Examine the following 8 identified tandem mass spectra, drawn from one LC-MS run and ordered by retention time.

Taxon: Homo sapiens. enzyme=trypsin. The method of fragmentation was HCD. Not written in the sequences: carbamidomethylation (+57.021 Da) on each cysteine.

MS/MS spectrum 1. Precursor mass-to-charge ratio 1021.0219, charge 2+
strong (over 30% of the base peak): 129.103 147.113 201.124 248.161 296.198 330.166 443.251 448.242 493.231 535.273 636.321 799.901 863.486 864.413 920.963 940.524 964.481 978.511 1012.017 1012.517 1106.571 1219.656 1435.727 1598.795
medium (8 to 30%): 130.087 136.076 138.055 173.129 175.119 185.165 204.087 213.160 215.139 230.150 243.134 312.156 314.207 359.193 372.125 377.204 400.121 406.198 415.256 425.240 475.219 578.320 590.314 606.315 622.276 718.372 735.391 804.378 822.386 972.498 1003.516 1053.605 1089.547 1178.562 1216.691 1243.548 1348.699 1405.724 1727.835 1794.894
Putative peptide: ISLEYSELQDKVTSAETK
Confidence: 0.99
Alternative assignments: n/a
Bonds covered: 17 of 17
Order taken from the database: none
Assignments:
129.103: y1-H2O
130.087: y1-NH3
136.076: Y immonium
147.113: y1
173.129: a2
201.124: b2
215.139: int. LE-CO
230.150: y2-H2O
243.134: int. LE
248.161: y2
296.198: b3-H2O
312.156: int. SLE-H2O
314.207: b3
330.166: int. SLE
359.193: y3-H2O
377.204: y3
406.198: int. LEY
415.256: a4
425.240: b4-H2O
443.251: b4
448.242: y4
493.231: int. SLEY
535.273: y5
578.320: a5
606.315: b5
636.321: y6
718.372: y13^2+
735.391: y7
799.901: y14^2+
804.378: b7-H2O
822.386: b7
863.486: y8
920.963: y16^2+
964.481: y17^2+
978.511: y9
1012.017: parent-H2O^2+
1012.517: parent-NH3^2+
1089.547: y10-NH3
1106.571: y10
1178.562: b10
1219.656: y11
1348.699: y12
1405.724: b12
1435.727: y13
1598.795: y14
1727.835: y15

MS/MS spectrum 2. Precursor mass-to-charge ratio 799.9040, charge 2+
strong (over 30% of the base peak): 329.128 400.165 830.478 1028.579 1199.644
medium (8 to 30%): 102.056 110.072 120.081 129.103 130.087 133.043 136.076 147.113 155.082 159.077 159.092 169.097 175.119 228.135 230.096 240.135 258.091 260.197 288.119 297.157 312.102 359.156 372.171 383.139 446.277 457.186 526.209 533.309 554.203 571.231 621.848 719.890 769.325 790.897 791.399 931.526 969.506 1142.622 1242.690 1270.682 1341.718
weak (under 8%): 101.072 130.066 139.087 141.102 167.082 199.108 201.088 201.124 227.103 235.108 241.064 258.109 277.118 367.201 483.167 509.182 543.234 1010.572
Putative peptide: CPAAGNPTPSISWLK
Confidence: 0.99
Alternative assignments: n/a
Bonds covered: 12 of 14
Order taken from the database: P9-I11
Assignments:
129.103: y1-H2O
130.087: y1-NH3
133.043: a1
141.102: int. PA-CO
147.113: y1
159.092: W immonium
169.097: int. PA
199.108: int. PT
201.124: int. SI
230.096: a2
240.135: int. PAA
258.091: b2
260.197: y2
297.157: int. PAAG
329.128: b3
372.171: a4
400.165: b4
446.277: y3
457.186: b5
533.309: y4
543.234: a6
554.203: b6-NH3
571.231: b6
719.890: y14^2+
769.325: b8
790.897: parent-H2O^2+
791.399: parent-NH3^2+
830.478: y7
931.526: y8
1010.572: y9-H2O
1028.579: y9
1142.622: y10
1199.644: y11
1270.682: y12
1341.718: y13

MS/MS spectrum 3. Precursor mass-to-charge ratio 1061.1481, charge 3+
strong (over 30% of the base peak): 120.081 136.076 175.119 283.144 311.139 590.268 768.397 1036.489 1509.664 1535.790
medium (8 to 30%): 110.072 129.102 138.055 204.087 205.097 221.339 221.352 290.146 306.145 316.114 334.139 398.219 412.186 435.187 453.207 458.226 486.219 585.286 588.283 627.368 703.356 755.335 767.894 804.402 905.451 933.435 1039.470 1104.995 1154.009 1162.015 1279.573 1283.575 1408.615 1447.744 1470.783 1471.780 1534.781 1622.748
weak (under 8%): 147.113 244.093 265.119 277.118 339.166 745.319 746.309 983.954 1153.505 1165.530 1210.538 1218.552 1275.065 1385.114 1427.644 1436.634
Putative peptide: FYTGFEINDQTGNALTENEMTTIHYDR as its M+1 isotope
Confidence: 0.90
Alternative assignments: n/a
Bonds covered: 18 of 26
Order taken from the database: F1-Y2, G4-E6, D9-A14
Assignments:
110.072: H immonium
120.081: F immonium
136.076: Y immonium
175.119: y1
205.097: int. GF
244.093: int. DQ
265.119: int. YT
277.118: int. FE
283.144: a2
290.146: y2
306.145: int. TGF
311.139: b2
334.139: int. GFE
412.186: b3
435.187: int. TGFE
453.207: y3
458.226: int. LTEN
590.268: y4
703.356: y5
745.319: b6
755.335: y12^2+
804.402: y6
905.451: y7
1036.489: y8
1104.995: y19^2+
1153.505: y20-NH3^2+
1154.009: y20-NH3^2+ isotope
1162.015: y20^2+
1165.530: y9
1218.552: y21^2+
1279.573: y10
1385.114: y24^2+
1408.615: y11
1509.664: y12
1622.748: y13

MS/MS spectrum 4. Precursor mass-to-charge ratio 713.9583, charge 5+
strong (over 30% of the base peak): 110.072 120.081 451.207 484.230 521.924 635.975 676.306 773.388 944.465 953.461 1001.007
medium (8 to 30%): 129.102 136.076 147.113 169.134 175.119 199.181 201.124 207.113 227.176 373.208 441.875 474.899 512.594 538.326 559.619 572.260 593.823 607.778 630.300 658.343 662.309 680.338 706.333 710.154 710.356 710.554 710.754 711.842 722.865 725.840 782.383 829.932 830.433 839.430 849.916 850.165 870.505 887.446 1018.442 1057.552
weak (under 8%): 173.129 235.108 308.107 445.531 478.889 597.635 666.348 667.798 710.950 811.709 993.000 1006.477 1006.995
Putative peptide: [Acetyl]-KGEREEMQDAHVILNDITEECRPPSSLITR
Confidence: 0.90
Alternative assignments: n/a
Bonds covered: 11 of 29
Order taken from the database: K1-V12, C21-R22, P23-T29
Assignments:
110.072: H immonium
175.119: y1
593.823: y10^2+
658.343: y11^2+
710.356: parent-H2O^5+
710.554: parent-NH3^5+
710.754: parent-NH3^5+ isotope
710.950: parent-NH3^5+ 2nd isotope
722.865: y12^2+
773.388: y13^2+
829.932: y14^2+
830.433: y14^2+ isotope
870.505: y8
887.446: y15^2+
944.465: y16^2+
1001.007: y17^2+
1057.552: y18^2+

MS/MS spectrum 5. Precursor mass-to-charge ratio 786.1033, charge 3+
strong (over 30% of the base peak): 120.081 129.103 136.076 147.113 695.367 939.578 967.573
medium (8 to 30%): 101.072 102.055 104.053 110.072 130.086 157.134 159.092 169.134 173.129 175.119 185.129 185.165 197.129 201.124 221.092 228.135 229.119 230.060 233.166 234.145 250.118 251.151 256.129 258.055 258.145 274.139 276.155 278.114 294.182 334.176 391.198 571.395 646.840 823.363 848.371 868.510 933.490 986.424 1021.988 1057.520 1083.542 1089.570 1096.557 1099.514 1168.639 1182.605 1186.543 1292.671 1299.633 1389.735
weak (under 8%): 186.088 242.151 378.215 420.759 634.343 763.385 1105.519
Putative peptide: FLSRPGPIVPPVYGLEVSDVSK
Confidence: 0.90
Alternative assignments: n/a
Bonds covered: 10 of 21
Order taken from the database: F1-P7, P11-V12, G14-L15, V17-V20
Assignments:
102.055: E immonium
120.081: F immonium
129.103: y1-H2O
130.086: y1-NH3
136.076: Y immonium
147.113: y1
169.134: int. VP-CO
173.129: int. LS-CO
197.129: int. VP
201.124: int. LS
221.092: int. YG
229.119: int. EV
233.166: a2
234.145: y2
294.182: int. VPP
334.176: int. YGL
378.215: b7^2+
634.343: y6
646.840: y12^2+
695.367: y13^2+
763.385: y7
868.510: b8
933.490: y9
939.578: a9
967.573: b9
1096.557: y10
1292.671: y12
1389.735: y13

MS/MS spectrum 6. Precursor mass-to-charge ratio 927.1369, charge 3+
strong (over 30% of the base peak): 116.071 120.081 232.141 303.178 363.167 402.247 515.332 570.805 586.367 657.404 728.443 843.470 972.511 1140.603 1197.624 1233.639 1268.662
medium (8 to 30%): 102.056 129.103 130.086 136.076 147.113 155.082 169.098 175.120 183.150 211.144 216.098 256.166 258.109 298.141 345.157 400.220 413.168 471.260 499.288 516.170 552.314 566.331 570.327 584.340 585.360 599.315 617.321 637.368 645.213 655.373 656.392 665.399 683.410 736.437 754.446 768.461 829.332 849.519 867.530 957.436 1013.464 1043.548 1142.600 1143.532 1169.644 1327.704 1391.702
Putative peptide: VAGTAVALALGGGGDGDEAGPAEDAAALVAGR
Confidence: 0.99
Alternative assignments: n/a
Bonds covered: 20 of 31
Order taken from the database: V1-A5, G11-E18
Assignments:
102.056: E immonium
155.082: int. GP
169.098: int. PA
175.120: y1
232.141: y2
256.166: int. ALA
258.109: int. EAG
298.141: int. PAE
303.178: y3
400.220: b5
402.247: y4
413.168: int. PAED
499.288: b6
515.332: y5
552.314: b7-H2O
570.327: b7
570.805: y12^2+
586.367: y6
599.315: y13^2+
657.404: y7
665.399: b8-H2O
683.410: b8
728.443: y8
736.437: b9-H2O
754.446: b9
843.470: y9
849.519: b10-H2O
867.530: b10
972.511: y10
1043.548: y11
1140.603: y12
1197.624: y13
1268.662: y14

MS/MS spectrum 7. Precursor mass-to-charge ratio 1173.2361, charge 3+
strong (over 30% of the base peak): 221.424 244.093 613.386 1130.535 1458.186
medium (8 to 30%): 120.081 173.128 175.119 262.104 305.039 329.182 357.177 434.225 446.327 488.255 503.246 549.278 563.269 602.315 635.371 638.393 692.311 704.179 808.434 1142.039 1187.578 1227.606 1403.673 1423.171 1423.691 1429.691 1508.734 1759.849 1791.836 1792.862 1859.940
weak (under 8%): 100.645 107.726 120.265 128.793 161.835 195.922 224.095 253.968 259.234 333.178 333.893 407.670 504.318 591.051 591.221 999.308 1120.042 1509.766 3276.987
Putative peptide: SSSLQVADQDLLPSFHPYQPLECIVEETEGK as its M+1 isotope
Confidence: 0.90
Alternative assignments: n/a
Bonds covered: 10 of 30
Order taken from the database: L4-Q5, A7-L12, P13-H16, P17-Q19, P20-V25, E29-K31
Assignments:
120.081: F immonium
244.093: b3-H2O
262.104: b3
329.182: int. SLQ
333.178: y3
357.177: b4-H2O
434.225: y4
503.246: b5
563.269: y5
602.315: b6
692.311: y6
1130.535: y19^2+
1403.673: y12
1458.186: y25^2+
1791.836: y15

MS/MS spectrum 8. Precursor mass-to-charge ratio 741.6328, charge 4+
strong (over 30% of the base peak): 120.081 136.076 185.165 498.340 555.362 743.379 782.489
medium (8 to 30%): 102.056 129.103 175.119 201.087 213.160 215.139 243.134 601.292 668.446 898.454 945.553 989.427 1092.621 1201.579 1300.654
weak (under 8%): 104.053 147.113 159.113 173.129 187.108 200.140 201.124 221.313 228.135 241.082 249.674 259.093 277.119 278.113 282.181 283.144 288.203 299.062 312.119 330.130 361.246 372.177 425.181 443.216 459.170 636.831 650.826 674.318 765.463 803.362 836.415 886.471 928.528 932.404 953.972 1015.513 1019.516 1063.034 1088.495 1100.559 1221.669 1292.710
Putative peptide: LVLDKDMAEEGVLEEAEFYNIGPLIR
Confidence: 0.99
Alternative assignments: n/a
Bonds covered: 15 of 25
Order taken from the database: L1-V2, L3-A8, E10-G11, L13-E15, P23-L24
Assignments:
102.056: E immonium
104.053: M immonium
120.081: F immonium
136.076: Y immonium
175.119: y1
185.165: a2
200.140: int. NI-CO
201.087: int. AE
213.160: b2
215.139: int. LE-CO
228.135: int. NI
241.082: int. EE-H2O
243.134: int. LE
249.674: y4^2+
259.093: int. EE
277.119: int. EF
278.113: int. YN
288.203: y2
312.119: int. AEE-H2O
330.130: int. AEE
372.177: int. LEE
425.181: int. FYN
443.216: int. LEEA
459.170: int. EEAE
498.340: y4
555.362: y5
601.292: b11^2+
650.826: b12^2+
668.446: y6
765.463: y7-NH3
782.489: y7
836.415: b15^2+
886.471: b8
928.528: y8-NH3
945.553: y8
1015.513: b9
1092.621: y9
1201.579: b11
1221.669: y10
1292.710: y11
1300.654: b12